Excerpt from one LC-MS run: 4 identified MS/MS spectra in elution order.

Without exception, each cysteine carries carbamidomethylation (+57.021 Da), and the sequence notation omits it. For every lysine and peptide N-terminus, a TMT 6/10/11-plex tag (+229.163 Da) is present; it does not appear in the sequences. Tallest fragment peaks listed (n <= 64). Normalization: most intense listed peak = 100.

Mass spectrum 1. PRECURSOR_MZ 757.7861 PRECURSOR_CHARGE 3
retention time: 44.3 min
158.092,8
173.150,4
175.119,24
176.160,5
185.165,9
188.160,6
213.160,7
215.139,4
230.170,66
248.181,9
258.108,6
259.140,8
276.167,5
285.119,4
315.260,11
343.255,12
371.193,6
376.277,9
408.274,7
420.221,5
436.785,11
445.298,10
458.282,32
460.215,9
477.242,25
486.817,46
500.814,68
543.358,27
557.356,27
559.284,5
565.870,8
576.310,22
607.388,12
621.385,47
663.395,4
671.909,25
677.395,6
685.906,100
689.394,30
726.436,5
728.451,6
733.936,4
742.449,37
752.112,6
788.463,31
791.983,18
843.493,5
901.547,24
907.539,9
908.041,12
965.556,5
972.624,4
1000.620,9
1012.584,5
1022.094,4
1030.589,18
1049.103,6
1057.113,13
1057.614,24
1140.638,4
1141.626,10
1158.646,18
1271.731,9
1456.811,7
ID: LDKGQIQEIVLVGGSTR
Match confidence: very high
Explained intensity: 76%
From protein: Heat shock-related 70 kDa protein 2 (Hspa2, P14659)
Protein's organism: Rattus norvegicus
Stretches of unproven order: G14-S15
Peaks accounted for:
175.119	y1
276.167	y2
420.221	y4
477.242	y5
576.310	y6
689.394	y7
788.463	y8
901.547	y9
1030.589	y10
1158.646	y11
1271.731	y12
1456.811	y14
907.539	y15 2+
343.255	b1
458.282	b2
408.274	b3 2+
436.785	b4 2+
1000.620	b5
500.814	b5 2+
557.356	b6 2+
621.385	b7 2+
685.906	b8 2+
742.449	b9 2+
791.983	b10 2+
158.092	y1-NH3
259.140	y2-NH3
460.215	y5-NH3
559.284	y6-NH3
1012.584	y10-H2O
1140.638	y11-H2O
1141.626	y11-NH3
677.395	b8-NH3 2+
733.936	b9-NH3 2+
315.260	a1
972.624	a5
752.112	prec-NH3 3+
185.165	internal-IV-CO
213.160	internal-IV
258.108	internal-QE
371.193	internal-IQE
230.170	whole tag
908.041	y15 2+ 13C

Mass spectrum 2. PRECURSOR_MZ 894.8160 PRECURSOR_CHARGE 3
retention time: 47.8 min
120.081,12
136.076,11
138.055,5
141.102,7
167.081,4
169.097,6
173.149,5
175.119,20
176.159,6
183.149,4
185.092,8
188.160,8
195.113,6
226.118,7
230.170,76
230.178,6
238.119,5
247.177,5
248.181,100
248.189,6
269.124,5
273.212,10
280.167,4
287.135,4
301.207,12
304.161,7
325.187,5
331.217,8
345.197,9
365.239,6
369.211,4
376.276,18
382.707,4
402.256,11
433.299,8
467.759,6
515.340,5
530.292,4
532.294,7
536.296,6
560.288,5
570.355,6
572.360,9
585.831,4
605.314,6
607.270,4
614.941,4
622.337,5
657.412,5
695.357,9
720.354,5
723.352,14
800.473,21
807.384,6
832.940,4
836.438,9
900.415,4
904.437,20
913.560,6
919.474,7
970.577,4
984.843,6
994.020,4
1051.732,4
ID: TAIGIDLGTTYSCVGVFQHGK
Match confidence: very high
Explained intensity: 32%
From protein: Heat shock 70 kDa protein 1B (Hspa1b, P0DMW1)
Protein's organism: Rattus norvegicus
Stretches of unproven order: I5-D6, T9-Q18
Peaks accounted for:
376.276	y1
433.299	y2
570.355	y3
331.217	b1
402.256	b2
515.340	b3
572.360	b4
800.473	b6
913.560	b7
970.577	b8
120.081	F immonium
136.076	Y immonium
230.170	whole tag

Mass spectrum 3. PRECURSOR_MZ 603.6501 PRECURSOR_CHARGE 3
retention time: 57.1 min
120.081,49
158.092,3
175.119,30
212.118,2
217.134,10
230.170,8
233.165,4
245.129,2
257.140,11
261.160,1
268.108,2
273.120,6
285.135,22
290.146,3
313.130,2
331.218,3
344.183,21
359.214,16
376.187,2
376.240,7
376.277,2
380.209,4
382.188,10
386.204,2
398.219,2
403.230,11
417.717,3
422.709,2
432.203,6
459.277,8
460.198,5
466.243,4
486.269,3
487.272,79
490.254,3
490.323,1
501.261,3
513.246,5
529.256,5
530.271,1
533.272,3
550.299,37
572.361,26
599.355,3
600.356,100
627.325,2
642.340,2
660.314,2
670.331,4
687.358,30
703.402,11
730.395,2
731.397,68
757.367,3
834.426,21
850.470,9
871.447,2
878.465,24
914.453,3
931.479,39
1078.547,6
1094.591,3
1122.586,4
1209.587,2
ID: EQLMFPFHFLDR
Match confidence: very high
Explained intensity: 94%
From protein: Small ribosomal subunit protein uS9m (Mrps9, A6INQ7)
Protein's organism: Rattus norvegicus
Stretches of unproven order: none
Peaks accounted for:
175.119	y1
290.146	y2
403.230	y3
550.299	y4
687.358	y5
344.183	y5 2+
834.426	y6
417.717	y6 2+
931.479	y7
466.243	y7 2+
1078.547	y8
1209.587	y9
359.214	b1
487.272	b2
600.356	b3
731.397	b4
878.465	b5
1122.586	b7
158.092	y1-NH3
273.120	y2-NH3
386.204	y3-NH3
533.272	y4-NH3
670.331	y5-NH3
914.453	y7-NH3
331.218	a1
459.277	a2
572.361	a3
703.402	a4
850.470	a5
1094.591	a7
217.134	internal-FP-CO
233.165	internal-FL-CO
245.129	internal-FP
257.140	internal-FH-CO
261.160	internal-FL
285.135	internal-FH
376.187	internal-FLD
382.188	internal-PFH
398.219	internal-HFL
432.203	internal-FHF
513.246	internal-HFLD
529.256	internal-FPFH
642.340	internal-PFHFL
757.367	internal-PFHFLD
120.081	F immonium
230.170	whole tag

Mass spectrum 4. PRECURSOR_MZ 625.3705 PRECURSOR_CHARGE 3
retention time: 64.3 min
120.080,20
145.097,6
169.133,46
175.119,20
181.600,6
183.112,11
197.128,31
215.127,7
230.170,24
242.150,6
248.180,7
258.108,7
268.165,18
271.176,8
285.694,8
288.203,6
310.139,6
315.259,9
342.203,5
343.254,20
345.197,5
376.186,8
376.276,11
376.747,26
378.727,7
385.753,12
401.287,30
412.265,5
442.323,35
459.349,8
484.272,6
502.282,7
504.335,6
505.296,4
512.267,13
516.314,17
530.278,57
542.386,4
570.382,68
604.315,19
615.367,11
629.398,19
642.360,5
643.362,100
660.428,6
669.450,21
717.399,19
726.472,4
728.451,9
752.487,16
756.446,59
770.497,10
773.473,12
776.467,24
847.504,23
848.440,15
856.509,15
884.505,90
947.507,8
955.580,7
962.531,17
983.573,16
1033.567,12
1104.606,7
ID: IVQVTAADAFLDLIR
Match confidence: very high
Explained intensity: 38%
From protein: Excitatory amino acid transporter 1 (Slc1a3, P24942)
Protein's organism: Rattus norvegicus
Stretches of unproven order: none
Peaks accounted for:
175.119	y1
288.203	y2
401.287	y3
516.314	y4
629.398	y5
776.467	y6
847.504	y7
962.531	y8
1033.567	y9
1104.606	y10
343.254	b1
442.323	b2
570.382	b3
669.450	b4
770.497	b5
271.176	y2-NH3
752.487	b5-H2O
315.259	a1
542.386	a3
258.108	internal-AAD
342.203	internal-LDL
376.186	internal-FLD
120.080	F immonium
230.170	whole tag

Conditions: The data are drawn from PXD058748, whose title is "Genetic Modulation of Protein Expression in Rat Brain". Origin (species): Rattus norvegicus. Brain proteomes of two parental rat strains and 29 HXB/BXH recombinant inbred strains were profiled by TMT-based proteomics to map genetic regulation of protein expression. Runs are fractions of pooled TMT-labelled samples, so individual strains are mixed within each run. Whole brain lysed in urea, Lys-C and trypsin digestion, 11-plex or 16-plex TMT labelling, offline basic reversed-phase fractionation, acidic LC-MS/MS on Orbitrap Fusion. The sample: material: whole brain. Digestion was done with trypsin. Mass spectrometer Orbitrap Fusion, fragmentation HCD.